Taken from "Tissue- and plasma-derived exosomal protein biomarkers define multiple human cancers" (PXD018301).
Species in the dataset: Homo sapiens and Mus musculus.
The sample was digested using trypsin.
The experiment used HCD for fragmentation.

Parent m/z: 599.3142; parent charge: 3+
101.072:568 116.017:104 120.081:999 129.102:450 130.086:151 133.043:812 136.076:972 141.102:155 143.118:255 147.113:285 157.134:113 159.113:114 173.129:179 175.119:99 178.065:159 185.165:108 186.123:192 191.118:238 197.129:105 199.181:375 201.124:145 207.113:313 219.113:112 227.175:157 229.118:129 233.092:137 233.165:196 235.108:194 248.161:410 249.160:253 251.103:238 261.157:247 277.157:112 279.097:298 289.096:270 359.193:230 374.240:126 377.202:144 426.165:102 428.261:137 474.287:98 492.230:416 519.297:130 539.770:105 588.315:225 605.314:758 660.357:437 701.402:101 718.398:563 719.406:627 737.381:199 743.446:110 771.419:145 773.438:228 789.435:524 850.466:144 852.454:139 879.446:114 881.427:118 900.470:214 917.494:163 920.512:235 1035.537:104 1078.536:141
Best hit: (cam)-KYGISLC(cam)QAILDETK
Chance of being right: 55%
Alternative assignments: K(cam)YGISLC(cam)QAILDETK, 30%
The doubt is over which residue is modified.
Taxon: Mus musculus
Peak identities for the first candidate:
101.072  Imm-Q
129.102  y1-H2O
130.086  y1-NH3
133.043  Imm-C(cam)
136.076  Imm-Y
147.113  y1
173.129  internal-IS-CO
186.123  b1
199.181  internal-IL-CO
201.124  internal-IS
227.175  internal-IL
229.118  internal-LD
248.161  y2
289.096  internal-C(cam)Q
359.193  y3-H2O
377.202  y3
492.230  y4
519.297  b4
539.770  b9²⁺
588.315  b5-H2O
605.314  y5
701.402  b6-H2O
718.398  y6
719.406  b6
771.419  y7-H2O
789.435  y7
879.446  b7
900.470  y8-NH3
917.494  y8
1078.536  b9